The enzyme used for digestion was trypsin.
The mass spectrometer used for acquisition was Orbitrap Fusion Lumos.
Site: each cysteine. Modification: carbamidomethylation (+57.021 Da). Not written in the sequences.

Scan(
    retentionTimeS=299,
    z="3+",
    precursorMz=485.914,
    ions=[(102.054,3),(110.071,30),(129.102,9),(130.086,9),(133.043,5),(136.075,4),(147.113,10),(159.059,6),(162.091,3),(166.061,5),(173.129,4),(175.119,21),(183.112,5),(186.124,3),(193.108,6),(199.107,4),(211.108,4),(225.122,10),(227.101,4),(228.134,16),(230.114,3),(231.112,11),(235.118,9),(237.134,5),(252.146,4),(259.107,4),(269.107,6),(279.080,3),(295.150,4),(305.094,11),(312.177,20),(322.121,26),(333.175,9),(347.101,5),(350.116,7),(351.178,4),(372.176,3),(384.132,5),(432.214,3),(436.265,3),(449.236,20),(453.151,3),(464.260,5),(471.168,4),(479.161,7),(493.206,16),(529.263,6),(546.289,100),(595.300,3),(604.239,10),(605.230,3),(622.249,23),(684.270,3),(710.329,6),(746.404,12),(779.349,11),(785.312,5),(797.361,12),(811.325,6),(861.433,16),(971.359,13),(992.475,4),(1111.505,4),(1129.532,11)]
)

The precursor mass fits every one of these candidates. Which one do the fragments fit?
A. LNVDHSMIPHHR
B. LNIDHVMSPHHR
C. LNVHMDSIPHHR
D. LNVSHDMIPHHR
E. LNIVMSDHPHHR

LNVHMDSIPHHR (C).

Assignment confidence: very high
Ions assigned: {"110.07": "imm H", "175.12": "y1", "211.11": "b2-NH3", "225.12": "y3++", "228.13": "b2", "235.12": "int PH", "237.13": "int VH", "269.11": "int HM", "295.15": "y2-NH3", "312.18": "y2", "351.18": "int NVH", "372.18": "int PHH", "384.13": "int HMD", "432.21": "y3-NH3", "436.27": "a4", "449.24": "y3", "464.26": "b4", "471.17": "int HMDS", "529.26": "y4-NH3", "546.29": "y4", "595.30": "b5", "710.33": "b6", "746.40": "y6", "779.35": "b7-H2O", "797.36": "b7", "861.43": "y7", "992.48": "y8", "1129.53": "y9"}